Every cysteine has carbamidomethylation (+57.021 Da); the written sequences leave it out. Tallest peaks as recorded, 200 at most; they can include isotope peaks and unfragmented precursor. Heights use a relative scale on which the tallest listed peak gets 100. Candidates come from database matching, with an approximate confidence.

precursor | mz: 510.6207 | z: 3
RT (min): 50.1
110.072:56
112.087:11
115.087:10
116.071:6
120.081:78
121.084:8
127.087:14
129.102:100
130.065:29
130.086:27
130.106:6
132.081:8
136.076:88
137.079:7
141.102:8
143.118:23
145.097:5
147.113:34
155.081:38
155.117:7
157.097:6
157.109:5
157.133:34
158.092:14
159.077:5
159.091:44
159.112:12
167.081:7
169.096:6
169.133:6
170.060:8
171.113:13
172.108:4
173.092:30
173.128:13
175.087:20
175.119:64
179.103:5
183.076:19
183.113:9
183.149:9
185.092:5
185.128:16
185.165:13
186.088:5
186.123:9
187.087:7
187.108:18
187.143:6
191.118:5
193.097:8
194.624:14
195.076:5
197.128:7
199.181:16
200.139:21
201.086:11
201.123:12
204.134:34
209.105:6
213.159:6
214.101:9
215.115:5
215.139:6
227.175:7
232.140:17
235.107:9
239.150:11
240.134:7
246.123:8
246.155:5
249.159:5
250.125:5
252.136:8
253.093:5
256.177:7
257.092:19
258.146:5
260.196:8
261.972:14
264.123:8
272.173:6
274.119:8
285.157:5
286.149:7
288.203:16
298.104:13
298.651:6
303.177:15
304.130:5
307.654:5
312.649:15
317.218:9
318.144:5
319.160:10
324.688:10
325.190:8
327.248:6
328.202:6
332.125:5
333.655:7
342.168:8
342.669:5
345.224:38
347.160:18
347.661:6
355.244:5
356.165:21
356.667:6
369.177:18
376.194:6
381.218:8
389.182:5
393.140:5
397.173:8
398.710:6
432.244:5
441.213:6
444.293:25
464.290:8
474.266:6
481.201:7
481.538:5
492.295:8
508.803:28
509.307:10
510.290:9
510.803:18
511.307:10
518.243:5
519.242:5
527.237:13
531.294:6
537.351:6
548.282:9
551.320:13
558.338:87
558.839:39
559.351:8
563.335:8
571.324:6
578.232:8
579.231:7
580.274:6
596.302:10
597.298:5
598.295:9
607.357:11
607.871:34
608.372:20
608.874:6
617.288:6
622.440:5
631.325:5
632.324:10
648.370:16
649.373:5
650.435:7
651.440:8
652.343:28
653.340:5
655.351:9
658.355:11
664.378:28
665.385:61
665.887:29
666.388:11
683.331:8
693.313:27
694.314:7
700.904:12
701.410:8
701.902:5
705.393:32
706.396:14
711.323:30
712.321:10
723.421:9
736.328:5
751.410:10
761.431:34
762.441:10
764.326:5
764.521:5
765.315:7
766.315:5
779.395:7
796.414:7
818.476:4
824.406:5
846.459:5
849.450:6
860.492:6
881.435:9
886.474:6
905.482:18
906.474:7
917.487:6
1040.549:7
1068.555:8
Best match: EADVVRVPGYVLGR (prob. 99%)
PTMs: none | Precursor mass error: +2.7 ppm | Share of listed intensity explained: 34% | Cleavages seen: 13 of 13 | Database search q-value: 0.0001
Peak annotations:
imm(R-NH3)	112.087
imm(Y)	136.076
imm(Y) 13C	137.079
y1-H2O+	157.109
y1-NH3+	158.092
a2+	173.092
y1+	175.119
b2-H2O+	183.076
b2+	201.086
y2-NH3+	215.115
y2+	232.140
b3-H2O+	298.104
internal PGY	318.144
y3-NH3+	328.202
y3+	345.224
internal VVR	355.244
y7++	381.218
b4-H2O+	397.173
y4+	444.293
y9++	508.803
y9++ 13C	509.307
y10++	558.338
y10++ 13C	558.839
y5+	607.357
y11++	607.871
y11++ 13C	608.372
y11++ 13C2	608.874
b6-H2O+	652.343
b6-H2O+ 13C	653.340
y6+	664.378
y12++	665.385
y12++ 13C	665.887
y12++ 13C2	666.388
y13++	700.904
y13++ 13C	701.410
b7-H2O+	751.410
y7+	761.431
y7+ 13C	762.441
b8-NH3+	849.450
y8+	860.492
b9-H2O+	905.482
b9-NH3+	906.474
b10-H2O+	1068.555

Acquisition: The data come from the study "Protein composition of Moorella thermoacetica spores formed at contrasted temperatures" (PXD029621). Species of origin: Moorella thermoacetica ATCC 39073. The sample: strain: ATCC 39073; material: spores; treatment: sporulation at 55 °C; medium: meat liver agar; extract: total spore protein extract. The proteins had been digested by trypsin. Peptides were fragmented with HCD and the spectra were recorded on Exactive Plus.